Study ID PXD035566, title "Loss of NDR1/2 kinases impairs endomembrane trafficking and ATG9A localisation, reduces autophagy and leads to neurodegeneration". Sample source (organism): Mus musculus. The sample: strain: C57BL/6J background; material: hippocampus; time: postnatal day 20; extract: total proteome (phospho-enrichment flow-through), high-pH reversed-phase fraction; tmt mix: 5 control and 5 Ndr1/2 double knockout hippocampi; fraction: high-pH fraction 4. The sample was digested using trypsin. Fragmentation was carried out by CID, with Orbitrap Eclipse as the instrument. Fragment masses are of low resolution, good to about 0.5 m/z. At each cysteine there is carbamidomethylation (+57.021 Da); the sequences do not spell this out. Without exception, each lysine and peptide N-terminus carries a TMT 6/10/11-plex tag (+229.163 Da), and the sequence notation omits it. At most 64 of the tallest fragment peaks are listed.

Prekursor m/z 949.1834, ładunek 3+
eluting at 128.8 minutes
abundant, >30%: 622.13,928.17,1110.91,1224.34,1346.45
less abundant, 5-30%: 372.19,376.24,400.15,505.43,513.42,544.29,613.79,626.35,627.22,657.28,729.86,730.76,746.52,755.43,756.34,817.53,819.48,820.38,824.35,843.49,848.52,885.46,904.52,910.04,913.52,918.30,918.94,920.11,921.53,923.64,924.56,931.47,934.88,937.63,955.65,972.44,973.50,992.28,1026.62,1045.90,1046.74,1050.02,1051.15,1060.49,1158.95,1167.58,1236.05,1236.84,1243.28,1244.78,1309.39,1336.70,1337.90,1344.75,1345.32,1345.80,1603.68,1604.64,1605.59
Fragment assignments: {"a2": 372.19, "y1": 376.24, "b2": 400.15, "y2": 505.43, "b3": 513.42, "y8++": 622.13, "b4": 626.35, "y10++": 729.86, "y4": 746.52, "b5": 755.43, "b6-H2O": 824.35, "b7": 955.65, "y6": 972.44, "y6 isotope": 973.50, "b8": 1026.62, "y16++": 1045.90, "y17++": 1110.91, "y18++": 1167.58, "b20++": 1236.05, "b13": 1603.68}
Peptide matches: {"GLLIESLATMETDNRPELQEK": 0.99}
Formula: C117[13C]8H211N29[15N]2O41S; Monoisotopic mass: 2844.5309 Da; Explained intensity: 39%; Bonds covered: 12 of 20; Residues the ladder does not order: G1-L2, S6-L7, T9-E11, T12-D13, N14-R15, P16-E17, L18-Q19